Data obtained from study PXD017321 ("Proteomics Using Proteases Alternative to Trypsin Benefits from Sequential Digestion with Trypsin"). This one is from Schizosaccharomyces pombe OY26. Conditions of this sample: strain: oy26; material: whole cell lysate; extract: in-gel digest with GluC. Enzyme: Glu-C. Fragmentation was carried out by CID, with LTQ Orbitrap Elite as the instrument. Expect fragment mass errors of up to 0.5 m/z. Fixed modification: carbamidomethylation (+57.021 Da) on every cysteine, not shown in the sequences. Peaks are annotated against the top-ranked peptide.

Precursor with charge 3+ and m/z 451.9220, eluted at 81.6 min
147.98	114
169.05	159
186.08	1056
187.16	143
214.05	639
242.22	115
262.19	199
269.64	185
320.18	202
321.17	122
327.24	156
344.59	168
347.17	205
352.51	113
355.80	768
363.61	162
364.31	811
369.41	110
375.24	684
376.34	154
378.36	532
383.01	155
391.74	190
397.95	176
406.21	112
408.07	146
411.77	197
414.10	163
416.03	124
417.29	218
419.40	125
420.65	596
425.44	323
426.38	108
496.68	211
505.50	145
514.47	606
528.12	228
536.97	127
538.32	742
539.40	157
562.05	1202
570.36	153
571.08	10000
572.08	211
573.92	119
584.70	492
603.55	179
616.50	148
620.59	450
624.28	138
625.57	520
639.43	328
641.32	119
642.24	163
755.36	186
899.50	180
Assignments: 375.24 -> y3 | 538.32 -> y4 | 639.43 -> y5 | 320.18 -> y5²⁺ | 514.47 -> y8²⁺ | 571.08 -> y9²⁺ | 620.59 -> y10²⁺ | 214.05 -> b2 | 562.05 -> y9-H2O²⁺ | 186.08 -> a2 | 376.34 -> y3 13C | 539.40 -> y4 13C
Sequences that fit: {"NVLKLFTYARE": 0.99}
Mods: none
Calculated monoisotopic mass: 1352.7452 Da
Share of listed intensity explained: 62%
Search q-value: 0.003
Source protein: Fructose-bisphosphate aldolase (fba1, P36580)
Residues: 16-26
Protein's organism: Schizosaccharomyces pombe
Neutral mass: 1352.744 Da
Specificity: one end was not made by the enzyme
Stretches of unproven order: K4-F6, A9-E11